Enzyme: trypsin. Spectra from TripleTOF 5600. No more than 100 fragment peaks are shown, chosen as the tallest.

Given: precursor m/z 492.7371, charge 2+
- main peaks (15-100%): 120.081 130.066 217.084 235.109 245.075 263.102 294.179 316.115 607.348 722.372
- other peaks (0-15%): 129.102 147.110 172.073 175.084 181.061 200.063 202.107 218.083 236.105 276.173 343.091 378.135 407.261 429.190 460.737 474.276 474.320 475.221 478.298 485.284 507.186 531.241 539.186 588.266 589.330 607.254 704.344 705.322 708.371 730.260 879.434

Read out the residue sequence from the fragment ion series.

Precursor record: m/z 492.7371 | charge 2+ | neutral mass 983.460 Da.

y series, C-terminal residue first, counted from water plus a proton (19.018):
y1 147.110: +128.092 = K
y2 294.179: +147.069 = F
y3 407.261: +113.082 = L/I
y4 478.298: +71.037 = A
y5 607.348: +129.050 = E
y6 722.372: +115.024 = D
The whole peptide (MH+) lies 262.09 above the last y ion, matching a gap that fits D + F, or M + M (order open)

From the N-terminus, the b series, with one proton (1.007) as its origin:
b2 263.102: +262.095 = a gap that fits D + F, or M + M (order open)
b3 378.135: +115.033 = D

Partial sequence: <gap 262.095>DEALFK. Mass does not tell L from I, so L stands for either.

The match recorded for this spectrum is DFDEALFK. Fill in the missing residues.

The gap of 262.095 is DF, calculated 262.095.
The whole peptide comes to 983.460 Da, against 983.460 measured.

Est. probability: 99%
Peak labels: 120.081 (Imm-F); 129.102 (y1-18); 147.110 (y1); 235.109 (a2); 245.075 (internal DE); 263.102 (b2); 294.179 (y2); 316.115 (internal DEA); 378.135 (b3); 407.261 (y3); 478.298 (y4); 589.330 (y5-18); 607.348 (y5); 704.344 (y6-18); 722.372 (y6)